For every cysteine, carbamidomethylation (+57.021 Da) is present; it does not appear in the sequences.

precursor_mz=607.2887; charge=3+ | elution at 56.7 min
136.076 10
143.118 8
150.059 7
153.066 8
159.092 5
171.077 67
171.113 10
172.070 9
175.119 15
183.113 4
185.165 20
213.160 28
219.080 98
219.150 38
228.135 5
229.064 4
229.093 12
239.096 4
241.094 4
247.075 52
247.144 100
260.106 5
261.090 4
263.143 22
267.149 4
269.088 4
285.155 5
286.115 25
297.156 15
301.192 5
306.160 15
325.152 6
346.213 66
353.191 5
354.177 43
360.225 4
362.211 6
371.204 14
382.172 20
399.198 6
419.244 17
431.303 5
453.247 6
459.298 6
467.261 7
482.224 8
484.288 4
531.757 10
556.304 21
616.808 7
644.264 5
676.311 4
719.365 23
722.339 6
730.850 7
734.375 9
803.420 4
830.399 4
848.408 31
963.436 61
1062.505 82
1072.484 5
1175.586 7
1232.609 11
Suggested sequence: DMLGGNGIVDEYHIMR
Confidence: very strong
Elemental formula: C77H122N22O25S2
Precursor mass error: +2.7 ppm
Cleavages seen: 12 of 15
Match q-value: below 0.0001
Observed mass: 1818.844 Da
Annotation:
imm(Y) 136.076
internal-LG-CO 143.118
internal-LG 171.113
internal-GN 172.070
y1 175.119
internal-IV-CO 185.165
internal-IV 213.160
a2 219.080
internal-LGG 228.135
b2-H2O 229.064
internal-GGN 229.093
b2 247.075
internal-NGI 285.155
internal-GGNG 286.115
y2 306.160
y3 419.244
y7++ 482.224
y8++ 531.757
y4 556.304
y10++ 616.808
y5 719.365
y13-NH3++ 722.339
y13++ 730.850
y6-H2O 830.399
y6 848.408
y7 963.436
y8 1062.505
y9 1175.586
y10 1232.609

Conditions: Enzyme: trypsin. How were the ions fragmented? By HCD.